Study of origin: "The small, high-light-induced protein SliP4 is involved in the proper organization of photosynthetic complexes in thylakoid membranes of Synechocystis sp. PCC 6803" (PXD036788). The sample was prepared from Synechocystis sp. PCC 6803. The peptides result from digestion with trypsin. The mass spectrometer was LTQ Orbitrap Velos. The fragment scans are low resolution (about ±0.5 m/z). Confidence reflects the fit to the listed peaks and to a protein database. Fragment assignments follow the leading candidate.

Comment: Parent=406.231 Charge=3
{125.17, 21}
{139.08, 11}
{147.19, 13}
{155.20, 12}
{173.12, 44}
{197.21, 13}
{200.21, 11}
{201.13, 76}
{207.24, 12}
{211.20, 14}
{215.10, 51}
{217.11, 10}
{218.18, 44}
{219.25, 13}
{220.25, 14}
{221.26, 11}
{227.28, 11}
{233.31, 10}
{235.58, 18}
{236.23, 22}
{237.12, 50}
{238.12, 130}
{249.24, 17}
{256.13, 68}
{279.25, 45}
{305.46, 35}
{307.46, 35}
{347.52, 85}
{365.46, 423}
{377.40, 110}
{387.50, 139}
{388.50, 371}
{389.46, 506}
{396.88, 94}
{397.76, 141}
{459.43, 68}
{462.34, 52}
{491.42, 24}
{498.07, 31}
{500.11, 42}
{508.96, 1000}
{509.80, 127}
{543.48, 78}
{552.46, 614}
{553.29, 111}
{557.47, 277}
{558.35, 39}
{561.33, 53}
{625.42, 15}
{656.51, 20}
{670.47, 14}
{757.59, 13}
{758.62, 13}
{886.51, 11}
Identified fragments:
173.12  a2
218.18  y2
347.52  y3
459.43  y8++
462.34  y4
491.42  b9-H2O++
508.96  y9++
552.46  y10++
561.33  y5
656.51  b6
Peptide call: LSVDKIVDEAK
Probability correct: 99%
Calculated monoisotopic mass: 1215.6711 Da | Share of listed intensity explained: 38% | Bond coverage: 7 of 10 | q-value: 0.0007 | Protein: Delta-aminolevulinic acid dehydratase (hemB, P77969) | Residues: 55-65 | Protein's organism: Synechocystis sp. | Precursor neutral mass: 1215.671 Da | Termini: one end was not made by the enzyme